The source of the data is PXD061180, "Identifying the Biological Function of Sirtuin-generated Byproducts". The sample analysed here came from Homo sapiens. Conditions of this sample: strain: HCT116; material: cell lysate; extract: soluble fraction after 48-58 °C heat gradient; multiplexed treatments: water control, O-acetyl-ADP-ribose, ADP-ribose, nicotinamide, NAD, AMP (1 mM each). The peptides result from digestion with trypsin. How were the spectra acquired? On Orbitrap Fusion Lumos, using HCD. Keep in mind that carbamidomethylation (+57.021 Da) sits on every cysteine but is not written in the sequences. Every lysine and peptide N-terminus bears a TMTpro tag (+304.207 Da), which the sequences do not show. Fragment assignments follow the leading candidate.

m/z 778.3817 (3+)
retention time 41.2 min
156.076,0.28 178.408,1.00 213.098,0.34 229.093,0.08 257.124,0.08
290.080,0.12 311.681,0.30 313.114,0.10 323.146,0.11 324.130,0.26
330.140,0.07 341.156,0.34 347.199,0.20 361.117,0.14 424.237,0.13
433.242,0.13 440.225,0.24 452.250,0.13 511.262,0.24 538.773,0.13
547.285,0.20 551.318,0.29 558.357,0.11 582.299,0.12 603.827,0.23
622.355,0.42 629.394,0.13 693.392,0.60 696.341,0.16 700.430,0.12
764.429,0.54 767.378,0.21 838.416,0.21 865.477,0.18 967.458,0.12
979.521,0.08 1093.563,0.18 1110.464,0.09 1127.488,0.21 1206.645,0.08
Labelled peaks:
156.08	y1
213.10	y2
229.09	int. NN
257.12	int. AAN
290.08	int. CE
323.15	y3-H2O
324.13	y3-NH3
330.14	int. TNN
341.16	y3
361.12	int. CEA
440.23	y4
452.25	b1
511.26	y5
551.32	b2
558.36	b3-CH4SO
582.30	y6
622.36	b3
629.39	b4-CH4SO
693.39	b4
696.34	y7
700.43	b5-CH4SO
764.43	b5
767.38	y8
838.42	y9
865.48	b6
967.46	y10
979.52	b7
1093.56	b8
1110.46	y11-NH3
1127.49	y11
1206.65	b9
Candidates:
1. M(ox)VAAATNNLCEAANAAVQGH, almost certain
Modified residues: oxidation on M1
Calculated monoisotopic mass: 2332.1225 Da
Intensity explained: 72%
Measured neutral mass: 2332.123 Da
Peptide ends: one end was not made by the enzyme